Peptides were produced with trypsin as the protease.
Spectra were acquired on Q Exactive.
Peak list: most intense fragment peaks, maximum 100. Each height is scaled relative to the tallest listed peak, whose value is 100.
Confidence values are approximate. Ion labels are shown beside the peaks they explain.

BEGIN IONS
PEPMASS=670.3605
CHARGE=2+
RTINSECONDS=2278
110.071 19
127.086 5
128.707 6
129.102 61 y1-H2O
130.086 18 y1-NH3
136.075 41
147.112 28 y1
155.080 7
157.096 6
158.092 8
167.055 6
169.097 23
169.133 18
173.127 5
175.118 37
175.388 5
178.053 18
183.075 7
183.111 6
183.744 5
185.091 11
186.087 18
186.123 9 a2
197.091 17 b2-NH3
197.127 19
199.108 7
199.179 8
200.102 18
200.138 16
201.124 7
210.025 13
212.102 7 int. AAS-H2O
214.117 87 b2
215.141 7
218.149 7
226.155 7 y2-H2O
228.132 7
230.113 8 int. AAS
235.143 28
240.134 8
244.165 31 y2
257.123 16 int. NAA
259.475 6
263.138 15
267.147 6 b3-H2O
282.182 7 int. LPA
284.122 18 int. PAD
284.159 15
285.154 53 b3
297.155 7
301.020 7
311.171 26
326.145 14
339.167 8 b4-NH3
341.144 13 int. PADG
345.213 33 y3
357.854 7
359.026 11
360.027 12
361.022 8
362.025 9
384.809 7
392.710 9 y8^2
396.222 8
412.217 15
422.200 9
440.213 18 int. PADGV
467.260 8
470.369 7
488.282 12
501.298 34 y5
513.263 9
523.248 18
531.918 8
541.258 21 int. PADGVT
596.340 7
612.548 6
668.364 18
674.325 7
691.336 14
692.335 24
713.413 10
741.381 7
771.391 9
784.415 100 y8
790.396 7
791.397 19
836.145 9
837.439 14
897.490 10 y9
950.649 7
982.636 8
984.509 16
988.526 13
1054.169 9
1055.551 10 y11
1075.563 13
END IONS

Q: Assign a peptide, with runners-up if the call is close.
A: VNAASLPADGVTPK - almost certain, 99%

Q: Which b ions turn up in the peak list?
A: b2 and b3.

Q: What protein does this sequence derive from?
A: Uncharacterized protein (NITMOv2_1741, A0A0K2GB14), residues 151 to 164.